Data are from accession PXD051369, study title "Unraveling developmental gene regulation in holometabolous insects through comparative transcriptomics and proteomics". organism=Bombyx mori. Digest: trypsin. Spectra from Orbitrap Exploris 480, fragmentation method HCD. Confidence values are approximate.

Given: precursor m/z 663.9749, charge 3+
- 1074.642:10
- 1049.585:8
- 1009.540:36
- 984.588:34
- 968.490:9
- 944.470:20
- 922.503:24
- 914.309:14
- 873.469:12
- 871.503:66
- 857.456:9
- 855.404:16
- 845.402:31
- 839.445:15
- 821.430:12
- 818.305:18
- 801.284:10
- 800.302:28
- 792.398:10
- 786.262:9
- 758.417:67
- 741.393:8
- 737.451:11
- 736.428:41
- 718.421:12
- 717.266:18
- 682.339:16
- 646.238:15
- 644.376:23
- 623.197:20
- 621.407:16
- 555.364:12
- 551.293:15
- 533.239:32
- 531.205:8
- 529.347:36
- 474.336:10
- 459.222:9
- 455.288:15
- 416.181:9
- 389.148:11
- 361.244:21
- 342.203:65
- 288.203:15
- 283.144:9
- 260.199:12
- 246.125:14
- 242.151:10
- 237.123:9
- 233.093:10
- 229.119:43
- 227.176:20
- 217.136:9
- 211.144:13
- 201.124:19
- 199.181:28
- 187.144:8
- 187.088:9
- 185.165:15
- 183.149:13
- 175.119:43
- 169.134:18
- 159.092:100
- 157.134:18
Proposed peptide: DGKDDDATYSWDFLTIK [0.99]
PTMs: none; Elemental formula: C89H128N20O32; Calculated monoisotopic mass: 1988.9004 Da; Precursor mass error: +1.3 ppm; Intensity explained: 33%; Organism: Bombyx mori; Measured neutral mass: 1988.903 Da; Residues the ladder does not order: D1-K3, I16-K17
Ions assigned:
- immonium W, 159.092
- y6, 736.428
- y8, 1009.540
- y14^2, 845.402
- b8-H2O, 800.302
- y7, 922.503
- y3, 361.244
- b7, 717.266
- b8, 818.305
- y5, 621.407
- b6, 646.238
- y2, 260.199
- y6-H2O, 718.421
- internal SWD, 389.148
- b8-NH3, 801.284
- y4, 474.336
- b4, 416.181
- b3-H2O, 283.144
- b5, 531.205